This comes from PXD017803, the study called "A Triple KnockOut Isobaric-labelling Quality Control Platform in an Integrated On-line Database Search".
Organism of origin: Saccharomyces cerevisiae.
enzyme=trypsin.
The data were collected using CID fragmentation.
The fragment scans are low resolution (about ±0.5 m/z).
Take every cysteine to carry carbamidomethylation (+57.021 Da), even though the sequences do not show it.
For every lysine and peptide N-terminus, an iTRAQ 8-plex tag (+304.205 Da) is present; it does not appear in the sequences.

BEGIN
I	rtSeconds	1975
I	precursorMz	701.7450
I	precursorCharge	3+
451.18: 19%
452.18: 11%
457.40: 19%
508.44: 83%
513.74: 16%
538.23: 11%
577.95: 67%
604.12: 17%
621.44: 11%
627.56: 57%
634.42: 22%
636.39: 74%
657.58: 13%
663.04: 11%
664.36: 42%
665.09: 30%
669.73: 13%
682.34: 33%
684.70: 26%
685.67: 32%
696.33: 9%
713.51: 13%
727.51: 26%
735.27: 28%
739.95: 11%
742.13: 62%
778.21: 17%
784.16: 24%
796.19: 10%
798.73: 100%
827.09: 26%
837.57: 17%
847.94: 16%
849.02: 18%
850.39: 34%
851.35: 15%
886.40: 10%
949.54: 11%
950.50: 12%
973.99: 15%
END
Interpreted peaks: 798.73 -> b12^2+, 508.44 -> y2, 577.95 -> b7^2+, 742.13 -> b11^2+, 627.56 -> b8^2+, 850.39 -> y6, 735.27 -> y5, 684.70 -> b9^2+, 827.09 -> b13^2+, 457.40 -> b5^2+, 451.18 -> y1, 778.21 -> y12^2+, 513.74 -> b6^2+, 851.35 -> y6 iso1, 713.51 -> b10^2+, 621.44 -> y3, 949.54 -> y7
ID: FPHLNIQVDGGLGK [0.99]
Modified residues: only the fixed ones; Molecular formula: C82[13C]14H155N25[15N]2O25; Monoisotopic mass: 2102.2098 Da; Precursor error: +1.6 ppm; Explained intensity: 56%; Cleavages seen: 10 of 13; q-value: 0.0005; Protein: Ribulose-phosphate 3-epimerase (RPE1, P46969); Location: 177-190; Neutral mass: 2102.213 Da; Residues whose order the peaks leave open: F1-P2, H3-N5